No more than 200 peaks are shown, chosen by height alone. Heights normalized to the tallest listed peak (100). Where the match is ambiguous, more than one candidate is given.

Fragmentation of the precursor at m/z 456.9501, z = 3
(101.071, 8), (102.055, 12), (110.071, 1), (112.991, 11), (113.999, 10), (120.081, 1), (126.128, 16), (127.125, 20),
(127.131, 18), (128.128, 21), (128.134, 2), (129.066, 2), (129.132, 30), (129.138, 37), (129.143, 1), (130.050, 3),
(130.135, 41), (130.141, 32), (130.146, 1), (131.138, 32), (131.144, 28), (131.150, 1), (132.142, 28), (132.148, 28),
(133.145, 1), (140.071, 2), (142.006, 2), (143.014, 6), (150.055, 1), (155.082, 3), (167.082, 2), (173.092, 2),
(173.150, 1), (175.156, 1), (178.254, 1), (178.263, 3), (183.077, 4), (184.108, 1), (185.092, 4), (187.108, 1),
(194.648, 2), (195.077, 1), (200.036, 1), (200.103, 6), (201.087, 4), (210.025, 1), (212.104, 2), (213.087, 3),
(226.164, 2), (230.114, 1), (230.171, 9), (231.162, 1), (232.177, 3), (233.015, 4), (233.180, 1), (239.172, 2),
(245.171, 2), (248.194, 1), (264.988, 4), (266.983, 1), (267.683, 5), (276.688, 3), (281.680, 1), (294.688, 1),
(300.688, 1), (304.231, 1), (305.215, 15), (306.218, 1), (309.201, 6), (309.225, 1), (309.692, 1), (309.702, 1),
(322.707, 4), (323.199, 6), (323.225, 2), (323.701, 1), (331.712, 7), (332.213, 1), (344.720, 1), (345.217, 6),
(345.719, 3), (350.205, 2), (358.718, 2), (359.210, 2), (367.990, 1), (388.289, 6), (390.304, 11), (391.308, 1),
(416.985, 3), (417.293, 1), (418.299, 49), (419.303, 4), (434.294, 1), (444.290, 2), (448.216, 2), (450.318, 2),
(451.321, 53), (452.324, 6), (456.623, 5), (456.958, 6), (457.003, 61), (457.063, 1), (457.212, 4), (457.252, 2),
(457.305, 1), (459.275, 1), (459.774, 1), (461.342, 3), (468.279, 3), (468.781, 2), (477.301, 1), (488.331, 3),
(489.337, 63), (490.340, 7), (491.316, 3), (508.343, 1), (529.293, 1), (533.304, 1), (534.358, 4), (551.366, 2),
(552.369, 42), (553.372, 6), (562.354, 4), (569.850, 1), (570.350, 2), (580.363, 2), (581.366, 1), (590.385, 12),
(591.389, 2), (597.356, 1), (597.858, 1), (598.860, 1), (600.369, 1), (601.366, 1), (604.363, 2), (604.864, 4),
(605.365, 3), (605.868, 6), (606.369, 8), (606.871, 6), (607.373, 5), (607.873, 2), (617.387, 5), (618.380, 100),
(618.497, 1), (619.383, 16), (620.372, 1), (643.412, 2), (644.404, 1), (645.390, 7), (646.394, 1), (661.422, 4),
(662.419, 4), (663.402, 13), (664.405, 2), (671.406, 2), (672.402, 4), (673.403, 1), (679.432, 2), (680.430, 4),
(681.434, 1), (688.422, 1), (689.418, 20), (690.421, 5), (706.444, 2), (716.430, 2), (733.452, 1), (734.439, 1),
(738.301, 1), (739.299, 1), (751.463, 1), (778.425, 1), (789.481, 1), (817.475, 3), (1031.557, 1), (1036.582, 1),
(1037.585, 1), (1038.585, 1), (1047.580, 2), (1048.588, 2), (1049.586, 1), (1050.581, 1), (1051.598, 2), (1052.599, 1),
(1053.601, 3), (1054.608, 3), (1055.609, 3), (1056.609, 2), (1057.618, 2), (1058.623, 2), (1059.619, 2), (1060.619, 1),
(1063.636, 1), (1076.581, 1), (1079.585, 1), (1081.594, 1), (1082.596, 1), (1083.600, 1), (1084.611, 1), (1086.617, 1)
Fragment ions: y1 +K[TMTpro] = 451.321, y1++ = 226.164, y2 +T = 552.369, y2++ = 276.688, y3 +Q = 680.430, y4 +A = 751.463, b1 +[TMTpro]-L = 418.299, b2 +A = 489.337, b3 +E = 618.380, b4 +A = 689.418, b5 +Q = 817.475, y1-NH3 = 434.294, y2-H2O = 534.358, y2-H2O++ = 267.683, y3-H2O = 662.419, y3-NH3 = 663.402, y3-H2O++ = 331.712, y4-H2O = 733.452, y4-NH3 = 734.439, b3-H2O = 600.369, b4-H2O = 671.406, a1 = 390.304, a2 = 461.342, a3 = 590.385, a4 = 661.422, a5 = 789.481, int. AE-CO = 173.092, int. AE-H2O = 183.077, int. AQ = 200.103, int. AE = 201.087, int. QT-H2O = 212.104, int. QT = 230.114, Q immonium = 101.071, E immonium = 102.055, whole tag = 305.215, reporter ion = 126.128, reporter ion = 127.125, reporter ion = 127.131, reporter ion = 128.128, reporter ion = 128.134, reporter ion = 129.132, reporter ion = 129.138, reporter ion = 129.143, reporter ion = 130.135, reporter ion = 130.141, reporter ion = 130.146, reporter ion = 131.138, reporter ion = 131.144, reporter ion = 131.150, reporter ion = 132.142, reporter ion = 132.148, reporter ion = 133.145, whole tag isotope = 306.218, y3-H2O++ isotope = 332.213, a1 isotope = 391.308, b1 isotope = 419.303, y1 isotope = 452.324, b2 isotope = 490.340, y2 isotope = 553.372, a3 isotope = 591.389, b3 isotope = 619.383, y3-NH3 isotope = 664.405, y3 isotope = 681.434, b4 isotope = 690.421
Plausible peptides: {"[TMTpro]-LAEAQTK[TMTpro]": "99%"}
Monoisotopic mass: 1367.8270 Da | Precursor mass error: +1.1 ppm | Explained intensity: 70% | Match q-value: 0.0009

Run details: Sample from Mus musculus. Digestion: trypsin. Fragmentation by HCD; spectra measured on Orbitrap Fusion Lumos.